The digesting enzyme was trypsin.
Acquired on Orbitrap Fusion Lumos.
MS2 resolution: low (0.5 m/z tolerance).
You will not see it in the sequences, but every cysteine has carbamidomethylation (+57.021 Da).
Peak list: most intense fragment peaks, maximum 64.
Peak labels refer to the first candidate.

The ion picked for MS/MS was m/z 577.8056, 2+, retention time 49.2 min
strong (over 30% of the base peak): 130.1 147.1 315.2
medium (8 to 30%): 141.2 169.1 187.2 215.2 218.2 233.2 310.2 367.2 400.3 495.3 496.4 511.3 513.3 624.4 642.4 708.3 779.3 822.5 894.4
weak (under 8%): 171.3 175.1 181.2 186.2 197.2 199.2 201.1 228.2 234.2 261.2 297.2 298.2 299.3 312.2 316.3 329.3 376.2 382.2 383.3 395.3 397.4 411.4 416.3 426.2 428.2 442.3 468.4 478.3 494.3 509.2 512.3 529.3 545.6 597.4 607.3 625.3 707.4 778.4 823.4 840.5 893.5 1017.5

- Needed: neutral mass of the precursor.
  1153.597 Da = 2 × (m/z − 1.00728).

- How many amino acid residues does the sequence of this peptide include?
  A total of 11 residues.

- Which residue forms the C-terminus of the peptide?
  The residue is glutamine (Q).

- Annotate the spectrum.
  y1 = 147.1; y2 = 218.2; y3 = 315.2; y4 = 416.3; y5 = 513.3; b2 = 215.2; b4 = 442.3; b8 = 840.5; y1-NH3 = 130.1; y2-NH3 = 201.1; y3-H2O = 297.2; y3-NH3 = 298.2; b2-H2O = 197.2; b3-H2O = 310.2; b8-H2O = 822.5; a2 = 187.2; y5-H2O or b5-H2O = 495.3; b6-H2O or y6-H2O = 624.4; y6 or b6 = 642.4

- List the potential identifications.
  LTLNAEPTPAQ (confidence 99%)